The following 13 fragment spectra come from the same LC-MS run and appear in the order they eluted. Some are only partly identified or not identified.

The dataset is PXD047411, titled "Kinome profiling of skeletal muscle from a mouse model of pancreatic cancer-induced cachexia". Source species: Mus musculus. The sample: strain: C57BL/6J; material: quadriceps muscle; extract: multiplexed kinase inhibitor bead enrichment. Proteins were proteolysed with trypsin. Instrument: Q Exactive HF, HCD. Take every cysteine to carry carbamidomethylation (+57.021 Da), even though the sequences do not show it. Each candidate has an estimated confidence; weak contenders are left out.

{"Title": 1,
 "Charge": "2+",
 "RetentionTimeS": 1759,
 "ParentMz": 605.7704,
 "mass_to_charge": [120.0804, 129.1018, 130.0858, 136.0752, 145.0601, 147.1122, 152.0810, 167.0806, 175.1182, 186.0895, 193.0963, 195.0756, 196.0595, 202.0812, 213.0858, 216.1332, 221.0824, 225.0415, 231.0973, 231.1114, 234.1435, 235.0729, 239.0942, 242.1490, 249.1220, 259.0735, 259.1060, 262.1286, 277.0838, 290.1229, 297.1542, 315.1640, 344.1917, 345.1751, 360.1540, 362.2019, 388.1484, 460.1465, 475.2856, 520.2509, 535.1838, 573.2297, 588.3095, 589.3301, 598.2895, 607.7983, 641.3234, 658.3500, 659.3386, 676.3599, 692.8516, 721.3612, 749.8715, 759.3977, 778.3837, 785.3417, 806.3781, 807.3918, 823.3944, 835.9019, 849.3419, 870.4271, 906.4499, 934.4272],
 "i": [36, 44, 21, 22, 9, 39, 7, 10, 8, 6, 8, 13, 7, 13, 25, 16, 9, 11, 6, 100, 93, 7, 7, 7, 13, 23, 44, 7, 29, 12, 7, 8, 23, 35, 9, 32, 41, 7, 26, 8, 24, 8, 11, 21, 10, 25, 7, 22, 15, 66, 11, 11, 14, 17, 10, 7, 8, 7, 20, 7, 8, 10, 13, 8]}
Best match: EFE[Dehydrated]M[Oxidation]SNLQSK
Certainty: uncertain, 50%
Could also be: E[Dehydrated]FEM[Oxidation]SNLQSK - outside chance, 35%
These differ only in where the modification sits.
Neutral mass: 1209.526 Da
Fragment assignments, taking the likeliest candidate: 120.0804 = Imm-F, 129.1018 = y1-H2O, 130.0858 = y1-NH3, 147.1122 = y1, 202.0812 = SN internal, 216.1332 = y2-H2O, 234.1435 = y2, 235.0729 = M[Oxidation]S internal, 242.1490 = LQ internal, 249.1220 = a2, 259.0735 = E[Dehydrated]M[Oxidation] internal, 259.1060 = b2-H2O, 297.1542 = SNL-H2O internal, 315.1640 = SNL internal, 344.1917 = y3-H2O, 345.1751 = y3-NH3, 360.1540 = a3, 362.2019 = y3, 388.1484 = b3, 460.1465 = E[Dehydrated]M[Oxidation]SN internal, 475.2856 = y4, 535.1838 = b4, 589.3301 = y5, 658.3500 = y6-H2O, 659.3386 = y6-NH3, 676.3599 = y6, 759.3977 = y7-CH4SO, 785.3417 = b7-CH4SO, 823.3944 = y7, 849.3419 = b7, 870.4271 = y8-CH4SO, 934.4272 = y8

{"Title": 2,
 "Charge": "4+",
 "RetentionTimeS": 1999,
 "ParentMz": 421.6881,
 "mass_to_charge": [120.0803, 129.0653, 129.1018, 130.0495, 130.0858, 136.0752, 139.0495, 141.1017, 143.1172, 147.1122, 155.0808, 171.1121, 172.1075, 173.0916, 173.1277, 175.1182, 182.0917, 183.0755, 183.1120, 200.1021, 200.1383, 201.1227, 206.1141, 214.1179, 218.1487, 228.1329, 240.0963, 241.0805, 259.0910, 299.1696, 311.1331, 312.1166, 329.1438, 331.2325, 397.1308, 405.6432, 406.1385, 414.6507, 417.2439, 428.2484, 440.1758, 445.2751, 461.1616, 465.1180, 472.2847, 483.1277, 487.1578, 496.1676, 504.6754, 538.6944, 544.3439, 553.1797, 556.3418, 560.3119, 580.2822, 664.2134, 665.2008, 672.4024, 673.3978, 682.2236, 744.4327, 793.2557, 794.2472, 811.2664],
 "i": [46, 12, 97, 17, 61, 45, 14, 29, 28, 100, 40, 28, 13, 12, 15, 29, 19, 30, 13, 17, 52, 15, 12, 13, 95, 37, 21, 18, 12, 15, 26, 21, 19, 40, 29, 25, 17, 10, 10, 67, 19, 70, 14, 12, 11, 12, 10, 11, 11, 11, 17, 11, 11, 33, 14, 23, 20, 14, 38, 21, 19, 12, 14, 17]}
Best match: QAEEAEEQSNVNLAK with an aluminium ion in place of three protons (+23.958 Da) (unlocalised)
Certainty: probable, 90%
Neutral mass: 1682.723 Da
Fragment assignments: 129.1018 = y1-H2O, 130.0858 = y1-NH3, 147.1122 = y1, 172.1075 = a2, 182.0917 = b2-H2O, 183.0755 = b2-NH3, 200.1021 = b2, 200.1383 = y2-H2O, 201.1227 = y2-NH3, 214.1179 = NV internal, 218.1487 = y2, 228.1329 = NL internal, 241.0805 = EE-H2O internal, 259.0910 = EE internal, 299.1696 = NLA internal, 311.1331 = b3-H2O, 312.1166 = b3-NH3, 329.1438 = b3, 331.2325 = y3, 428.2484 = y4-NH3, 445.2751 = y4, 465.1180 = b4-NH3, 483.1277 = EE[Cation:Al]AE internal, 544.3439 = y5, 553.1797 = b5, 664.2134 = b6-H2O, 665.2008 = b6-NH3, 682.2236 = b6, 793.2557 = b7-H2O, 811.2664 = b7

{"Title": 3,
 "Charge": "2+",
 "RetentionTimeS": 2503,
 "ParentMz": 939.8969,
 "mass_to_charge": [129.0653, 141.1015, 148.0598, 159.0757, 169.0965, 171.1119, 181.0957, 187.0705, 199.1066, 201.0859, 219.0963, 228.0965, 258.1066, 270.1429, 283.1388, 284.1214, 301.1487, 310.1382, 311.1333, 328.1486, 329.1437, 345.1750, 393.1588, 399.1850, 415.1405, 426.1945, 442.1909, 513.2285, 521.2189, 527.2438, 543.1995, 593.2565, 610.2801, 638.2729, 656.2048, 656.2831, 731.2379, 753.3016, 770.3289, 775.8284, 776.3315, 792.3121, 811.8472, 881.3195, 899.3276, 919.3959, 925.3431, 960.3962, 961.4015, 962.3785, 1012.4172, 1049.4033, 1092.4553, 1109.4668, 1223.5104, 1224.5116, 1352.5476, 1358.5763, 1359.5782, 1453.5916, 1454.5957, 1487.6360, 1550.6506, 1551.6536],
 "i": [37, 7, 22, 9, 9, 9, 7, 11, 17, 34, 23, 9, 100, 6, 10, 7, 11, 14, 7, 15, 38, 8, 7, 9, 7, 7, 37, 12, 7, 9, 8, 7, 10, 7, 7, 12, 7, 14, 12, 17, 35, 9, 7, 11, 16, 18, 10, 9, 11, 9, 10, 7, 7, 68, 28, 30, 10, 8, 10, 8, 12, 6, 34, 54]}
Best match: unidentified
Neutral mass: 1877.779 Da

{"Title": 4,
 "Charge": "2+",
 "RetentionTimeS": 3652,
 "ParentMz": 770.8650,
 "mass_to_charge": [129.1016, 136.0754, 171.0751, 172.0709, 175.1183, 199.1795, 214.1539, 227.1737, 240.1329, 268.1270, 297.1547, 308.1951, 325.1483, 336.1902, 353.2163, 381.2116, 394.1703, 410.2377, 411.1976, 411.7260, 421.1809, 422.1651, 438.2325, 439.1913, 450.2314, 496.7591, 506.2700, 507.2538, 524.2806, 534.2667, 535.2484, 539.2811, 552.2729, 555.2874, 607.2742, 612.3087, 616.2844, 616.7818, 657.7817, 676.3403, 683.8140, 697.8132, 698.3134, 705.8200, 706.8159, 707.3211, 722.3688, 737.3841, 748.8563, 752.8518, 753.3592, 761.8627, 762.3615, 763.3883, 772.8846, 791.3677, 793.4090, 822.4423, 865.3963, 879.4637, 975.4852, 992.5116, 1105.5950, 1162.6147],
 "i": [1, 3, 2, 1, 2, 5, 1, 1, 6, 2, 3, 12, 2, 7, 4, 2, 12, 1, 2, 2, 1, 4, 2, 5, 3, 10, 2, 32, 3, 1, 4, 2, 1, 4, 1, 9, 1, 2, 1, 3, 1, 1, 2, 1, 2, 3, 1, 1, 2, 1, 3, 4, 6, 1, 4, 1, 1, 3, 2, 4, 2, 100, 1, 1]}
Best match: LLGSIDIDHTQYK plus a calcium ion in place of two protons (+37.947 Da), site not determined
Certainty: uncertain, 40%
Neutral mass: 1539.715 Da
Fragment assignments: 129.1016 = y1-H2O, 136.0754 = Imm-Y, 199.1795 = a2, 227.1737 = b2, 353.2163 = b4-H2O, 438.2325 = y3, 539.2811 = y4, 607.2742 = b11-H2O++, 616.2844 = b11++, 616.7818 = b11++ 13C, 657.7817 = y11++, 676.3403 = y5, 697.8132 = b12++, 698.3134 = b12++ 13C, 705.8200 = y12-NH3++, 761.8627 = precursor-H2O++, 762.3615 = precursor-NH3++, 791.3677 = y6, 865.3963 = b8

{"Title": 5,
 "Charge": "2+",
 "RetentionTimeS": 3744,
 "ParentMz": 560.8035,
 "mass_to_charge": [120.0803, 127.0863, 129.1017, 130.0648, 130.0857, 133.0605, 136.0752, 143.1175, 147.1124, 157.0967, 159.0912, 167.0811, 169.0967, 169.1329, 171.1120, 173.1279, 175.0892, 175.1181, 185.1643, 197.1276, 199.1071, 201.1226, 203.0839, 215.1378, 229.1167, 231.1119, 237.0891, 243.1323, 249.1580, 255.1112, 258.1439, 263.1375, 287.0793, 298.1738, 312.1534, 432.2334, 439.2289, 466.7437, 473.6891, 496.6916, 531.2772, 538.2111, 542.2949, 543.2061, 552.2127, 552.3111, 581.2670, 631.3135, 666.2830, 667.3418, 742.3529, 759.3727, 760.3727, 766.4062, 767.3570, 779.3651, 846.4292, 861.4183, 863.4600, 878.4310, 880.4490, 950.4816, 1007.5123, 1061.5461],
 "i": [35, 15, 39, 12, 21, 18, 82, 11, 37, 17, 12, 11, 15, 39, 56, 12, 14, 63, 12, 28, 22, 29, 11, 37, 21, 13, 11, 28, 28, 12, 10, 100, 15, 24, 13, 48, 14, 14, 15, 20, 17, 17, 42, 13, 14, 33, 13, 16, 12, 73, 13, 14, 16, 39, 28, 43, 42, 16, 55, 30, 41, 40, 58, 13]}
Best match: IGSPVDLTYR
Certainty: secure, 99%
Mods: none
Formula: C50H81N13O16
Neutral mass: 1119.592 Da
Cleavage: one end was not made by the enzyme
Order taken from the database: T8-Y9
Fragment assignments: 136.0752 = Imm-Y, 143.1175 = a2, 171.1120 = b2, 175.1181 = y1, 258.1439 = b3, 312.1534 = PVD internal, 432.2334 = y7++, 439.2289 = y3, 466.7437 = y8-H2O++, 552.3111 = y4, 667.3418 = y5, 766.4062 = y6, 846.4292 = y7-NH3, 863.4600 = y7, 1007.5123 = y9

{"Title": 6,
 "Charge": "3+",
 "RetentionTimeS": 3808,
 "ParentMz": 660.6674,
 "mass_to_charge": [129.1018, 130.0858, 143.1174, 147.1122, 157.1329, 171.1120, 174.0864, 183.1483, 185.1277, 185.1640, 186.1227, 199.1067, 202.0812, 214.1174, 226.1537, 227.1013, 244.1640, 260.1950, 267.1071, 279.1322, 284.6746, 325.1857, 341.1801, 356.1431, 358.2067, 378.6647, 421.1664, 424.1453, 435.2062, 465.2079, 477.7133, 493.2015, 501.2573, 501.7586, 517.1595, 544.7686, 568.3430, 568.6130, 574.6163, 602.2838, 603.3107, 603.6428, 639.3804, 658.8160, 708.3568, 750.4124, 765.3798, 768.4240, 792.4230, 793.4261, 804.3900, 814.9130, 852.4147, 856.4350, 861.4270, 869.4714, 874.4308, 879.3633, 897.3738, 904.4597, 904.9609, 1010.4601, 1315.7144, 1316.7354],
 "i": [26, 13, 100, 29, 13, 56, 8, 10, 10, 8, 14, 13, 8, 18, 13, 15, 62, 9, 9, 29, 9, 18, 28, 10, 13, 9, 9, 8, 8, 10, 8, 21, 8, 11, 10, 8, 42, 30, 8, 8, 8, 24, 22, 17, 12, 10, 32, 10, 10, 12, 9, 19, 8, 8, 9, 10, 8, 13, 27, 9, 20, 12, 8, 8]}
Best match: VAPEEHPTLLTEAPLNPK and an aluminium ion in place of three protons (+23.958 Da), position not fixed by the fragments
Certainty: uncertain, 40%
Neutral mass: 1978.980 Da
Fragment assignments: 129.1018 = y1-H2O, 130.0858 = y1-NH3, 143.1174 = a2, 147.1122 = y1, 171.1120 = b2, 226.1537 = y2-H2O, 244.1640 = y2, 284.6746 = y5++, 325.1857 = PLN internal, 341.1801 = y3-NH3, 358.2067 = y3, 517.1595 = PEE[Cation:Al]H internal, 568.3430 = y5, 639.3804 = y6, 750.4124 = y7-H2O, 768.4240 = y7, 869.4714 = y8

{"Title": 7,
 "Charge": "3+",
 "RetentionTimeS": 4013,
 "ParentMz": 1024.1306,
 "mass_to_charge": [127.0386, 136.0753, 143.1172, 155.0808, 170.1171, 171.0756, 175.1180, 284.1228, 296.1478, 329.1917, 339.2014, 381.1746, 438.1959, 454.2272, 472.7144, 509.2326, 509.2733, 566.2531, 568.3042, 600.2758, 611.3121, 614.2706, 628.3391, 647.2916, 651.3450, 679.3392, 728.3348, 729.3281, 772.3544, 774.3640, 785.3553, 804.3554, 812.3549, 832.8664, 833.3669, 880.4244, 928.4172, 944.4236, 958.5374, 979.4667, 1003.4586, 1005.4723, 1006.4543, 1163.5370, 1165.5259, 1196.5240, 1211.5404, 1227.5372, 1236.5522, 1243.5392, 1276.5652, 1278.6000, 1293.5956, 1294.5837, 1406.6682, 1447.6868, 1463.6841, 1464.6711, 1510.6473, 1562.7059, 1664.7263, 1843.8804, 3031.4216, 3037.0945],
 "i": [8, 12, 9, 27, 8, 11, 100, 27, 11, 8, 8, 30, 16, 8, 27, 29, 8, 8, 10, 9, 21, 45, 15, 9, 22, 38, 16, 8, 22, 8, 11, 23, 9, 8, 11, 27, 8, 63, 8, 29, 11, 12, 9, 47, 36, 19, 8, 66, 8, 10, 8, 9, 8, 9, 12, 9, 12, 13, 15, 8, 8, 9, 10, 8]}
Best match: GLP[Oxidation]GPP[Oxidation]GAP[Oxidation]GPQGFQGPPGEPGEP[Oxidation]GGSGPM[Oxidation]GPR
Certainty: outside chance, 20%
Could also be: GLP[Oxidation]GP[Oxidation]PGAP[Oxidation]GPQGFQGPPGEPGEP[Oxidation]GGSGPM[Oxidation]GPR - outside chance, 10%
These differ only in where the modification sits.
Neutral mass: 3069.370 Da
Fragment assignments, taking the likeliest candidate: 143.1172 = a2, 155.0808 = GP internal, 171.0756 = P[Oxidation]G internal, 175.1180 = y1, 284.1228 = PGE internal, 329.1917 = y3, 381.1746 = P[Oxidation]GPP[Oxidation] internal, 438.1959 = P[Oxidation]GPP[Oxidation]G internal, 472.7144 = y10++, 509.2326 = P[Oxidation]GPP[Oxidation]GA internal, 600.2758 = P[Oxidation]GPQGF internal, 614.2706 = y13++, 651.3450 = a8, 679.3392 = b8, 772.3544 = y17-CH4SO++, 804.3554 = y17++, 832.8664 = y18++, 833.3669 = y18++ 13C, 880.4244 = y10-CH4SO, 944.4236 = y10, 1163.5370 = y13-CH4SO, 1196.5240 = y25++, 1227.5372 = y13, 1278.6000 = b14, 1406.6682 = b15, 1463.6841 = b16, 1510.6473 = y16, 1664.7263 = y18

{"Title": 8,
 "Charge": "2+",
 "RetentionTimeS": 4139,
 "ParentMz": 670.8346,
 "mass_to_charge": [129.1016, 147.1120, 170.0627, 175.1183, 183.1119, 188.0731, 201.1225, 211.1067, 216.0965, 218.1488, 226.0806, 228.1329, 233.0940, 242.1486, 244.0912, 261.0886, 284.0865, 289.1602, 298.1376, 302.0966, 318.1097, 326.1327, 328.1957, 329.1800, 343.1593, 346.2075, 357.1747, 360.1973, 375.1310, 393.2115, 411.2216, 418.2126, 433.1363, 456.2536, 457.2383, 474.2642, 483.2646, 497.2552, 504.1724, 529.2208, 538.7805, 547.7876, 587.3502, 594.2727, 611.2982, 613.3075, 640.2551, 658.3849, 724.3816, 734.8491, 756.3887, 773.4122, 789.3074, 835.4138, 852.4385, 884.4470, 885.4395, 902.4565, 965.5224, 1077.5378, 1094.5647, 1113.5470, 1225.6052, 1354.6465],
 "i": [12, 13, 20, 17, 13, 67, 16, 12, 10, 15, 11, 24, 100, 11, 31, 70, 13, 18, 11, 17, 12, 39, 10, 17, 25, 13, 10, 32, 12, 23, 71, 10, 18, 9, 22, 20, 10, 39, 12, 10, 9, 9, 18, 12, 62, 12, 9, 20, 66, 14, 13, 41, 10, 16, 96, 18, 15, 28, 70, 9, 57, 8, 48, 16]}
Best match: none found
Neutral mass: 1339.655 Da

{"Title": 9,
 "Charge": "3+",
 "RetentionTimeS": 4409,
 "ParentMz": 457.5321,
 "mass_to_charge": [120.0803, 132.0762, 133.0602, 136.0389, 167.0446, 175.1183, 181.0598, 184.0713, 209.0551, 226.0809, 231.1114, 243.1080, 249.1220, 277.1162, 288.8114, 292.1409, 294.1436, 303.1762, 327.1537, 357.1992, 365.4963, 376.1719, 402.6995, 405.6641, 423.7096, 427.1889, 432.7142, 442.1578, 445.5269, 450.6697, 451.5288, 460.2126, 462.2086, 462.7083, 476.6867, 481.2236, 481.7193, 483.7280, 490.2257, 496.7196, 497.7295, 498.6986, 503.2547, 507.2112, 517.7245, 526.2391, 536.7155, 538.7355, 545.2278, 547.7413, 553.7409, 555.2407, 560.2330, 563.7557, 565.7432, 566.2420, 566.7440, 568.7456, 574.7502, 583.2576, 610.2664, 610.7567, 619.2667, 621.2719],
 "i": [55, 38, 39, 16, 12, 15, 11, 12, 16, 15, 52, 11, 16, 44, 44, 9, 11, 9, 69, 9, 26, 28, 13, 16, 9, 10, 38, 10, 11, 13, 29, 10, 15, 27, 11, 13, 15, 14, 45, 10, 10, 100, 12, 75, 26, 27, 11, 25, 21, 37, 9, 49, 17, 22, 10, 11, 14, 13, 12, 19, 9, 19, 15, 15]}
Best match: EFDDLPLAEQR with a calcium ion in place of two protons (+37.947 Da) (unlocalised)
Certainty: probable, 90%
Neutral mass: 1369.574 Da
Fragment assignments: 120.0803 = Imm-F, 175.1183 = y1, 249.1220 = a2, 277.1162 = b2, 303.1762 = y2, 327.1537 = y8+++, 357.1992 = y6++, 365.4963 = y9+++, 451.5288 = precursor-H2O+++, 481.2236 = y8-H2O++, 481.7193 = y8-NH3++, 490.2257 = y8++, 503.2547 = y4, 538.7355 = y9-H2O++, 547.7413 = y9++, 621.2719 = y10++

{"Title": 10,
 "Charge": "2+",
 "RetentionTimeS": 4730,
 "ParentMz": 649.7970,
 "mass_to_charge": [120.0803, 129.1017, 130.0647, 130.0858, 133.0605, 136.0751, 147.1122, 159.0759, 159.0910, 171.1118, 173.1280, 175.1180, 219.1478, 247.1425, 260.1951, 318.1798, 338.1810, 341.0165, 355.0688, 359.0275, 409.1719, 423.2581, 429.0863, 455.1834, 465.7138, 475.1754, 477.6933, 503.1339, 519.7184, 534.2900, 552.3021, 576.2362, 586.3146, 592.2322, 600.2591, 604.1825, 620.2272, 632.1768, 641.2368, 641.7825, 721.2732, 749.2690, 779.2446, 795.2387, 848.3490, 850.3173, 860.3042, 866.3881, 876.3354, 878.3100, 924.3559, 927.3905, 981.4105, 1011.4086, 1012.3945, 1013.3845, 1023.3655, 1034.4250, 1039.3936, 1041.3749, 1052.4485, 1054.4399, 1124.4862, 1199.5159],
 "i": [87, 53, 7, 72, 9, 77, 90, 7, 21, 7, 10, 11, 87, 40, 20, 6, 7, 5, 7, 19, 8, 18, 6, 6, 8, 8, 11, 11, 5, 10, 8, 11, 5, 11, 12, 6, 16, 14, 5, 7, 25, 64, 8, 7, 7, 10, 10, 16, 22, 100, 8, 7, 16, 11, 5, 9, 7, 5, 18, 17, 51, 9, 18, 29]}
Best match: VFADYEEYIK with a sodium ion in place of a proton (+21.982 Da); the site is not settled
Certainty: probable, 90%
Neutral mass: 1297.579 Da
Fragment assignments: 120.0803 = Imm-F, 129.1017 = y1-H2O, 130.0858 = y1-NH3, 136.0751 = Imm-Y, 147.1122 = y1, 219.1478 = a2, 247.1425 = b2, 260.1951 = y2, 318.1798 = b3, 423.2581 = y3, 534.2900 = y4-H2O, 552.3021 = y4, 600.2591 = y9++, 866.3881 = y6, 876.3354 = b7, 981.4105 = y7, 1039.3936 = b8, 1052.4485 = y8, 1199.5159 = y9

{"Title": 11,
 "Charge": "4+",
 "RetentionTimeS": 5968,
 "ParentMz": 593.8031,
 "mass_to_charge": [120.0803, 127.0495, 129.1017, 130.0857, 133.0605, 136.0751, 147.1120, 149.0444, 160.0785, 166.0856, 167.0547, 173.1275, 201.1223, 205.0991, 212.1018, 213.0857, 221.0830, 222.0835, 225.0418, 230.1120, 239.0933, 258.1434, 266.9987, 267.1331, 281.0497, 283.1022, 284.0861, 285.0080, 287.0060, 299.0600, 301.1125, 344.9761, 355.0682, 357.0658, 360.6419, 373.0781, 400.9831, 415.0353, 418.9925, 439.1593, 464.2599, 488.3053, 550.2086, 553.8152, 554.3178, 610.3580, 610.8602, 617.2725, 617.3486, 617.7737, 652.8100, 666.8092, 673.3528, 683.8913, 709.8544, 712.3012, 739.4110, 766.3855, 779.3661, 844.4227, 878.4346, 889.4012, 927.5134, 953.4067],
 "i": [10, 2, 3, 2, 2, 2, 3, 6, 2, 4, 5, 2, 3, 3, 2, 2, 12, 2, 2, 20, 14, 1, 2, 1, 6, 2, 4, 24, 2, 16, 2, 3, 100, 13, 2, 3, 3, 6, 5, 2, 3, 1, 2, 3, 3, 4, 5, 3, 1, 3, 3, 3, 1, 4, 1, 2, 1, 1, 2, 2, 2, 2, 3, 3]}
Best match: ISAINDAGVGEPAVIPNVEIVEK and a calcium ion in place of two protons (+37.947 Da), position not fixed by the fragments
Certainty: uncertain, 40%
Neutral mass: 2371.183 Da
Fragment assignments: 129.1017 = y1-H2O, 130.0857 = y1-NH3, 147.1120 = y1, 173.1275 = a2, 201.1223 = b2, 258.1434 = y2-H2O, 464.2599 = y8++, 488.3053 = y4, 617.3486 = y5, 766.3855 = y14++, 844.4227 = y16++, 927.5134 = y8

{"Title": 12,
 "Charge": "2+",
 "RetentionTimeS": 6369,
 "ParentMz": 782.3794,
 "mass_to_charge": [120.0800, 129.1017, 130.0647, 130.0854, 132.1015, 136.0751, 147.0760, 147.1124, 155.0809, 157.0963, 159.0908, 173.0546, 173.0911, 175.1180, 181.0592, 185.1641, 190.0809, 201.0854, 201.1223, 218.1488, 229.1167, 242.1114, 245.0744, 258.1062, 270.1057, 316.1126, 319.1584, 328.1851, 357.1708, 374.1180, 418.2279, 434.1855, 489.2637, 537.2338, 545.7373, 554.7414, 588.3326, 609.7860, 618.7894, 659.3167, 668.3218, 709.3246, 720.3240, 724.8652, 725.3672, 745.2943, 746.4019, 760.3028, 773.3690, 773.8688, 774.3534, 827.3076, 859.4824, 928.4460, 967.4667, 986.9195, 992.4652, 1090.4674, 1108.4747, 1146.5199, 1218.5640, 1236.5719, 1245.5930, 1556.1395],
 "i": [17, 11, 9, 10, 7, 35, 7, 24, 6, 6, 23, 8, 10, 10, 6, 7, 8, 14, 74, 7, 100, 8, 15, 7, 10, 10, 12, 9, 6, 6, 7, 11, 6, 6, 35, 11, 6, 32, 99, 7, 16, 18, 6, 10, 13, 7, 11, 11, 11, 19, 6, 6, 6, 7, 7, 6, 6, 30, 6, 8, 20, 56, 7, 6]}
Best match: DIVPGDIVEVAVGDK with a calcium ion in place of two protons (+37.947 Da); the site is not settled
Certainty: probable, 90%
Neutral mass: 1562.744 Da
Fragment assignments: 129.1017 = y1-H2O, 130.0854 = y1-NH3, 147.1124 = y1, 155.0809 = PG internal, 157.0963 = VG internal, 173.0546 = GD internal, 201.1223 = a2, 229.1167 = b2, 270.1057 = PGD internal, 319.1584 = y3, 328.1851 = b3, 418.2279 = y4, 489.2637 = y5, 588.3326 = y6, 609.7860 = y12-H2O++, 618.7894 = y12++, 659.3167 = y13-H2O++, 668.3218 = y13++, 724.8652 = y14++, 725.3672 = y14++ 13C, 773.3690 = precursor-H2O++, 773.8688 = precursor-NH3++, 967.4667 = y9, 1146.5199 = b11, 1218.5640 = y12-H2O, 1236.5719 = y12, 1245.5930 = b12

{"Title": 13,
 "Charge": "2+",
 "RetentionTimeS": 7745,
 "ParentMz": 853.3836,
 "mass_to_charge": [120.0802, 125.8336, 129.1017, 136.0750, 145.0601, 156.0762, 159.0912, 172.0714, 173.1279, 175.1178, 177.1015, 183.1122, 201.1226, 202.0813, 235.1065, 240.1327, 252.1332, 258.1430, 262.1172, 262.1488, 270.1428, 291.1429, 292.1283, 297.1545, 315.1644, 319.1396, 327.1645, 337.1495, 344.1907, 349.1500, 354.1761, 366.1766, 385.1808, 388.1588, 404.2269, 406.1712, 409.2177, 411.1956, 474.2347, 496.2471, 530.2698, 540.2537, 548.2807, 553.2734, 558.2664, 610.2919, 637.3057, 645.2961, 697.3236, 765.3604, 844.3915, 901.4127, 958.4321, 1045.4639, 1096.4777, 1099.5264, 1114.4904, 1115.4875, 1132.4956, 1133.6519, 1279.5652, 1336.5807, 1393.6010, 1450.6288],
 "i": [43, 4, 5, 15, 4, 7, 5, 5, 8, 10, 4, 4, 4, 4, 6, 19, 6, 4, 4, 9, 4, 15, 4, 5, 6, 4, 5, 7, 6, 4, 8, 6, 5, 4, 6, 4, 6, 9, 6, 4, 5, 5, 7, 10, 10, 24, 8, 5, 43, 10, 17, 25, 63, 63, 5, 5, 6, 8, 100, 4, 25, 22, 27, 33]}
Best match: no reliable match
Neutral mass: 1704.753 Da